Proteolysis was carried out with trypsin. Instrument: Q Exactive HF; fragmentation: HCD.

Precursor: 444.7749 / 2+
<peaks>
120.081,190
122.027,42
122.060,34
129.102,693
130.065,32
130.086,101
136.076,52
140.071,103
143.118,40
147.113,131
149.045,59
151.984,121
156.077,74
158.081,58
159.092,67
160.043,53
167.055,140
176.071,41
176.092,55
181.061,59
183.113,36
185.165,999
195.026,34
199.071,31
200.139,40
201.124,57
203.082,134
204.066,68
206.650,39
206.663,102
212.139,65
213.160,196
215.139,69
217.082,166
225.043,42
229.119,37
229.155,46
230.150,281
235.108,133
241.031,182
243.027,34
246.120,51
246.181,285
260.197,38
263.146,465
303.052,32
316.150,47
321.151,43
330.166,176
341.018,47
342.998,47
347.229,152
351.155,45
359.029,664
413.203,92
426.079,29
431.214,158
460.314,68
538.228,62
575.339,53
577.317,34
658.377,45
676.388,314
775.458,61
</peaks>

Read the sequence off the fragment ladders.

The precursor has m/z 444.7749 and charge 2+, which gives a neutral mass of 887.535 Da.

The y ions, taken from the C-terminus, build up from water plus a proton (19.018):
y2 246.181: +227.163 = a gap that fits K + V (order open)
y3 347.229: +101.048 = T
y4 460.314: +113.085 = L/I
y5 575.339: +115.025 = D
y6 676.388: +101.049 = T
y7 775.458: +99.070 = V
Between the last y ion and the whole peptide (MH+): 113.08 = L/I

What the steps support is LVTDLT[227.163 Da]; they leave the rest open. I and L are not distinguished.

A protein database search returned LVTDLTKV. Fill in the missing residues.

KV weighs 227.163, for the gap of 227.163.
Total: 887.533 Da calculated, 887.535 Da from the precursor.

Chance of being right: 0.99
Peak labels: 185.165 = a2, 213.160 = b2, 229.155 = y2-NH3, 246.181 = y2, 316.150 = int. VTD, 330.166 = int. TDL, 347.229 = y3, 431.214 = int. TDLT, 460.314 = y4, 575.339 = y5, 658.377 = y6-H2O, 676.388 = y6, 775.458 = y7